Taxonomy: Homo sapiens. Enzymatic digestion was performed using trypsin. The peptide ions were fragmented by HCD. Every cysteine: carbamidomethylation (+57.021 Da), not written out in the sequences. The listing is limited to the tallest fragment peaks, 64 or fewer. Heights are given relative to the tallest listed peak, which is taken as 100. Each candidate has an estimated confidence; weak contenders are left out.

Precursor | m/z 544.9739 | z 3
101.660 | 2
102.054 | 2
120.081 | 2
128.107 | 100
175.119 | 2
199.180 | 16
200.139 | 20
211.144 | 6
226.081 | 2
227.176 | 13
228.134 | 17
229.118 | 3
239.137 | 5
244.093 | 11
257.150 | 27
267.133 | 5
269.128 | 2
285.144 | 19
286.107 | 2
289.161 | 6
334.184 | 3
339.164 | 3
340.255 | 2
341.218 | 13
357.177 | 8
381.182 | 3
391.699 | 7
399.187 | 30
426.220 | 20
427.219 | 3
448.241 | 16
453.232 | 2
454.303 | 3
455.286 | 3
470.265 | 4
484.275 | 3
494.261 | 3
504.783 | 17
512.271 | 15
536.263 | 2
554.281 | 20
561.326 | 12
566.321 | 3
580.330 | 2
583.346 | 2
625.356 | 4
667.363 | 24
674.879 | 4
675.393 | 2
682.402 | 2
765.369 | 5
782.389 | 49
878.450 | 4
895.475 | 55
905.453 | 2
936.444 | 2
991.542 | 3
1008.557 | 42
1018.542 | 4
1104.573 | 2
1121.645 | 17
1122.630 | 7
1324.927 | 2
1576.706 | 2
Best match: (+42.01)-LENLLLLDLQHNR (almost certain, 99%)
Chemical formula: C72H121N21O22 | Calculated mass: 1631.8995 Da | Share of listed intensity explained: 90% | Cleavages seen: 11 of 12 | Protein match: Prolargin (PRELP, P51888) | Location: 194-206 | Neutral mass: 1631.900 Da
Peaks accounted for:
175.119 y1
289.161 y2
426.220 y3
554.281 y4
667.363 y5
334.184 y5++
782.389 y6
391.699 y6++
895.475 y7
448.241 y7++
1008.557 y8
504.783 y8++
1121.645 y9
561.326 y9++
285.144 b2
399.187 b3
512.271 b4
625.356 b5
269.128 y4-NH3++
765.369 y6-NH3
878.450 y7-NH3
267.133 b2-H2O
494.261 b4-H2O
128.107 a1
257.150 a2
484.275 a4
199.180 int. LL-CO
200.139 int. NL-CO
226.081 int. EN-H2O
227.176 int. LL
228.134 int. NL
229.118 int. LD
244.093 int. EN
339.164 int. ENL-H2O
341.218 int. NLL
357.177 int. ENL
454.303 int. NLLL
455.286 int. LLLD
102.054 immonium E